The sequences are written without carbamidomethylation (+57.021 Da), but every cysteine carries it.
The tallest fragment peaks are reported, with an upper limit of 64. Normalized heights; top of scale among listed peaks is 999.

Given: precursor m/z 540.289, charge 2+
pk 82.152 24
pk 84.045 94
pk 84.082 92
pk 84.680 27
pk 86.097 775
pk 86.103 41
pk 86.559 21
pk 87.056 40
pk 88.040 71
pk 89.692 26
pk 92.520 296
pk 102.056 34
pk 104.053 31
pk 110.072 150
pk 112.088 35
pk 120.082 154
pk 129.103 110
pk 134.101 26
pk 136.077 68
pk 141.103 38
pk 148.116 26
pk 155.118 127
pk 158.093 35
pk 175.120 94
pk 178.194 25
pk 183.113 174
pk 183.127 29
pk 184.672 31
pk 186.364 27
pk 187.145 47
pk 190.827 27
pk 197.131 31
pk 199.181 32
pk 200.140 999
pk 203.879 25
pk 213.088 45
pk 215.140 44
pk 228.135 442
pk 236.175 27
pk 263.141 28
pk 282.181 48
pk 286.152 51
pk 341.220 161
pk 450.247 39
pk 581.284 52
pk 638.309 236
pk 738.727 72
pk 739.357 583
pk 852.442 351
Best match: NLITGMFQR
Reliability: 99%
Alternatives: n/a
Formula: C47H78N14O13S; Calculated mass: 1078.5593 Da; Intensity explained: 70%; Bonds covered: 6 of 8; Observed mass: 1078.563 Da; Residues the ladder does not order: N1-L2, F7-Q8
Peaks accounted for:
  175.120 y1
  450.247 y3
  581.284 y4
  638.309 y5
  739.357 y6
  852.442 y7
  228.135 b2
  341.220 b3
  158.093 y1-17
  286.152 y2-17
  87.056 a1
  200.140 a2
  187.145 int. IT-28
  215.140 int. IT
  84.045 Imm-Q-17
  86.097 Imm-L/I
  104.053 Imm-M
  112.088 Imm-R-17
  120.082 Imm-F

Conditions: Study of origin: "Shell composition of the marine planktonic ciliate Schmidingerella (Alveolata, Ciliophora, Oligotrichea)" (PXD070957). About 500–700 shells per sample digested in TEAB with proteinase K plus trypsin, proteinase K alone, or elastase; C18 tip cleanup; nanoUHPLC on an Aurora C18 column; Q Exactive HCD data-dependent acquisition at three scan ranges. The proteins underwent trypsin digestion. These are HCD spectra acquired on Q Exactive.